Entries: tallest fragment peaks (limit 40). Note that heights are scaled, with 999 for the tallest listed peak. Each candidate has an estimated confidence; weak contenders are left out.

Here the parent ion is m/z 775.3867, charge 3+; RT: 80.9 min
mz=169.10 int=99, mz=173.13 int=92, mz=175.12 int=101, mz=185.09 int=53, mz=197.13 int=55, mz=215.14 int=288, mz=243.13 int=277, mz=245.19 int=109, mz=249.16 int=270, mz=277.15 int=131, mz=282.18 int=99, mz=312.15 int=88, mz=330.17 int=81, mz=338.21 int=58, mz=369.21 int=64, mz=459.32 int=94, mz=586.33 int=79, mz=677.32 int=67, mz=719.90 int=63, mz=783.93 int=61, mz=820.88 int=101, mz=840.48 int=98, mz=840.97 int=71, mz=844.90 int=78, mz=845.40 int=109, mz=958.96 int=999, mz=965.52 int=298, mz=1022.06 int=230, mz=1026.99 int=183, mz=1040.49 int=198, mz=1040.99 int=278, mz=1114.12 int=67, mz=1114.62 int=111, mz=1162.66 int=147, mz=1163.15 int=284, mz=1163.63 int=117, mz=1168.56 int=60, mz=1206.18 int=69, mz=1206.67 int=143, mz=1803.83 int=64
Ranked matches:
#1 IYNDDKNTYIRYELDYIL (tentative, 60%)
Fragment annotation:
m/z 958.96: b15^2+
m/z 1040.99: b16^2+ isotope
m/z 249.16: a2
m/z 1040.49: b16^2+
m/z 277.15: b2
m/z 845.40: b13^2+ isotope
m/z 245.19: y2
m/z 844.90: b13^2+

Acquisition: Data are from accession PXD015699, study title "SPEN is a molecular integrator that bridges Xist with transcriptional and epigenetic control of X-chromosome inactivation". Sample origin: Mus musculus. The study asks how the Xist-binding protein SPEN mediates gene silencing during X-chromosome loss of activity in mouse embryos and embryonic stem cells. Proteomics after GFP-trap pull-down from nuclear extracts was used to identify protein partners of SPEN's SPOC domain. Conditions of this sample: material: nuclear extract; extract: GFP-trap immunoprecipitate. The digestion used trypsin. Instrument: Q Exactive HF-X (fragmentation by HCD).